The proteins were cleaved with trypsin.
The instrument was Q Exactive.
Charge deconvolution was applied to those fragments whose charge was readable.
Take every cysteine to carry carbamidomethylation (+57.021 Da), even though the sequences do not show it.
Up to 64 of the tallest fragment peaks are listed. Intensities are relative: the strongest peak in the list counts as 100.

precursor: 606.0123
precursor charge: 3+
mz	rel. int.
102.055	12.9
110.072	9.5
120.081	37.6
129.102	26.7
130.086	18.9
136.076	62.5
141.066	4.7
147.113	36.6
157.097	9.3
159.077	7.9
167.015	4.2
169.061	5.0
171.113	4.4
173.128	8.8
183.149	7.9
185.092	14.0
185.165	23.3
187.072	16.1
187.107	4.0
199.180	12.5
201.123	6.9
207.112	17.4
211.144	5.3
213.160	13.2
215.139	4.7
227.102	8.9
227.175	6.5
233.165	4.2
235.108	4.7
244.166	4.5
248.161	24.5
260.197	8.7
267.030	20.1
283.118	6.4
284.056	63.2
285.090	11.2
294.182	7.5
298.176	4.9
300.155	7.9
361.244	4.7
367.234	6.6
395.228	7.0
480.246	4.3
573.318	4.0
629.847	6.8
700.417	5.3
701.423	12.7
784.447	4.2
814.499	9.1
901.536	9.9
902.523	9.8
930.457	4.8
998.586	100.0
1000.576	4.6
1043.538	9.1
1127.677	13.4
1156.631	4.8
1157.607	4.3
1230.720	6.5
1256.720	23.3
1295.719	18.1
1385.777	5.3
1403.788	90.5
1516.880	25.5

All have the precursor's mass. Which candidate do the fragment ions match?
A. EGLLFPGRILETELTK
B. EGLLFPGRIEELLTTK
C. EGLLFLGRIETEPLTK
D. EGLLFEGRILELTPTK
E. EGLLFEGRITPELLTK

Option E.

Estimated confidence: high
Explained peaks: 102.06 a1; 120.08 Imm-F; 129.10 y1-18; 130.09 y1-17; 147.11 y1; 159.08 a2; 169.06 b2-18; 187.07 b2; 248.16 y2; 300.16 b3; 361.24 y3; 395.23 b4-18; 700.42 y6; 784.45 y7-17; 1127.68 y10; 1256.72 y11; 1385.78 y12-18; 1403.79 y12; 1516.88 y13